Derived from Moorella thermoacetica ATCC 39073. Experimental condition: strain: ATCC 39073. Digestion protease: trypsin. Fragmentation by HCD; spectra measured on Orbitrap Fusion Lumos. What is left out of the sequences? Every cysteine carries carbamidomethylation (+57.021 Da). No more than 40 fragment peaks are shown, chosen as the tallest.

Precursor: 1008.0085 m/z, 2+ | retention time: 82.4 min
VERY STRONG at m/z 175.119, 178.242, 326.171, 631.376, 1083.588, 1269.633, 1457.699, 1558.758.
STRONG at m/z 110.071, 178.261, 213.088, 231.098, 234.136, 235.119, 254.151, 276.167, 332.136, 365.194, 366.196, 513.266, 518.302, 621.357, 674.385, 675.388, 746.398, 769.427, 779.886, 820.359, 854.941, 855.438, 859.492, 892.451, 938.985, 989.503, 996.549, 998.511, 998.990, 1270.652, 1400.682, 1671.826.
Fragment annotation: 110.071 imm(H), 175.119 y1, 213.088 b2-H2O, 231.098 b2, 326.171 b3-H2O, 518.302 y4, 631.376 y5, 746.398 y6, 779.886 y14^2+, 859.492 y7, 996.549 y8, 998.990 precursor-H2O^2+, 1083.588 y9, 1269.633 b12, 1400.682 y12, 1457.699 y13, 1558.758 y14, 1671.826 y15
Sequences that fit: {"ETILTGMGESHLDITLER": "99%"}
Modified residues: none
Elemental formula: C85H143N23O31S
Theoretical neutral mass: 2014.0041 Da
Intensity explained: 56%
Bonds covered: 12 of 17
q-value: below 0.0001
Observed mass: 2014.002 Da
Order not shown by the fragments: E1-T2, M7-E9, T15-E17